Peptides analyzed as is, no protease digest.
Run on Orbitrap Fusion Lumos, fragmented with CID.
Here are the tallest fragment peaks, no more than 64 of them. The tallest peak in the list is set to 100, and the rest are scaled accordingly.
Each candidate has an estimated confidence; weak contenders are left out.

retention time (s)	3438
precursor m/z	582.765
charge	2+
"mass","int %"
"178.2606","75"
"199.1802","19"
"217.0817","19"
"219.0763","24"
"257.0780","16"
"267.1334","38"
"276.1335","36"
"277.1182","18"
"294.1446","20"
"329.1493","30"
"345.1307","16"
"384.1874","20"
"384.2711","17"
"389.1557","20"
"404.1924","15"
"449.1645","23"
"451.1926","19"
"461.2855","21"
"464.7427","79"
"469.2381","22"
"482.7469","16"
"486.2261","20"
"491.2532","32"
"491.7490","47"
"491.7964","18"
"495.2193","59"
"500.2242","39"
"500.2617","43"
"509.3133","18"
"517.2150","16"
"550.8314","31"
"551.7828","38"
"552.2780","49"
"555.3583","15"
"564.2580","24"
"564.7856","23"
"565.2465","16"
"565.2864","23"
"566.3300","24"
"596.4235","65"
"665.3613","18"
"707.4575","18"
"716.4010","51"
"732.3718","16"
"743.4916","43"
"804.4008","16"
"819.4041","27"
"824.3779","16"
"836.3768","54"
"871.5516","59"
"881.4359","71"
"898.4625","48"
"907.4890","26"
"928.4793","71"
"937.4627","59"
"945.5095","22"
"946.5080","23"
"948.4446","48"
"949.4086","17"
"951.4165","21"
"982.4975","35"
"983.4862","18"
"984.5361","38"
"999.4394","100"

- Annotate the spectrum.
  y(2)+: 329.1493
y(5)+: 732.3718
y(6)+: 819.4041
y(7)+: 948.4446
b(2)+: 217.0817
b(7)+: 836.3768
b(8)+: 999.4394
b(8)++: 500.2242

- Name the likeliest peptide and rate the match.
  SEESFKQYF
Probability correct: 0.99
Probably mixed in: RVKLVFQQF, 2+, precursor 582.85. Ions: y(2)+ 294.1446, b(3)+ 384.2711, b(5)+ 596.4235, b(6)+ 743.4916, b(7)+ 871.5516